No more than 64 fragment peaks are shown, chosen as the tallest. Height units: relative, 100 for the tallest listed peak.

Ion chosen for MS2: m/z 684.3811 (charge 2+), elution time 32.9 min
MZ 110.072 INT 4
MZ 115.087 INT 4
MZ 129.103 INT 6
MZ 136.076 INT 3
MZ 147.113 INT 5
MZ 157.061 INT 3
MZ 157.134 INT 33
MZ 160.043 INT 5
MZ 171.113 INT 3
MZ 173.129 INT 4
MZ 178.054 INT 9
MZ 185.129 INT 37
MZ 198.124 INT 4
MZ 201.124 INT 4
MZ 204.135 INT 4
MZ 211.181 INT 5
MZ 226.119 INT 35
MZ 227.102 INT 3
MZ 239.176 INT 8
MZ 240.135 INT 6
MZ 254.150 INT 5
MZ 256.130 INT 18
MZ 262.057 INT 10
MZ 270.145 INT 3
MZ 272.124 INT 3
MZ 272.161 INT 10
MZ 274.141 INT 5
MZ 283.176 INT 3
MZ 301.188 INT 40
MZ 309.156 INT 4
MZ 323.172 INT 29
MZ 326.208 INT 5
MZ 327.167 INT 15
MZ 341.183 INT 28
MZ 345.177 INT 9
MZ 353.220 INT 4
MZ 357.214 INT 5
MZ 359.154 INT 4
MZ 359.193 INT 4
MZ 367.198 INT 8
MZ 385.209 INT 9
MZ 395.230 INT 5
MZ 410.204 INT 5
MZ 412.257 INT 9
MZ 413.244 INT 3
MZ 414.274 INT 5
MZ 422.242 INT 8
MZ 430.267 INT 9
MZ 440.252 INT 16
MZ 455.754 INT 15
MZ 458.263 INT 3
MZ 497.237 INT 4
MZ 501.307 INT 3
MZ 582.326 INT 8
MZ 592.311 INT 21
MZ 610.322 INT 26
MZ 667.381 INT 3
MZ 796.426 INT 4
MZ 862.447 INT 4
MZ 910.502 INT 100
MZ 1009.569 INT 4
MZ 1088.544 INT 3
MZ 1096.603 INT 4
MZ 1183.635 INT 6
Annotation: 147.113: y(1) +K, 204.135: y(2) +G, 301.188: y(3) +P, 414.274: y(4) +L, 501.307: y(5) +S, 910.502: y(9), 455.754: y(9)(2+), 1009.569: y(10) +V, 1096.603: y(11) +S, 1183.635: y(12) +S, 185.129: b(2) +AL, 272.161: b(3) +S, 359.193: b(4) +S, 458.263: b(5) +V, 129.103: y(1)-H2O, 283.176: y(3)-H2O, 667.381: y(7)-H2O, 796.426: y(8)-NH3, 254.150: b(3)-H2O, 341.183: b(4)-H2O, 440.252: b(5)-H2O, 157.134: a(2), 430.267: a(5), 173.129: int. LS-CO, 198.124: int. PQ-CO, 201.124: int. LS, 226.119: int. PQ, 256.130: int. SSV-H2O, 272.124: int. PSS, 274.141: int. SSV, 323.172: int. PQP, 385.209: int. PSSL, 410.204: int. PQPS, 422.242: int. VPQP, 497.237: int. PQPSS, 610.322: int. PQPSSL
First choice: ALSSVPQPSSLPGK
Match confidence: firm
Observed mass: 1366.748 Da
Residues whose order the peaks leave open: A1-L2, P6-S9

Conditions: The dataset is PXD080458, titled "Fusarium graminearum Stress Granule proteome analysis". The sample under study is from Fusarium graminearum. Sample conditions: extract: stress granule-enriched fraction. The sample was digested using trypsin. Instrument = Q Exactive.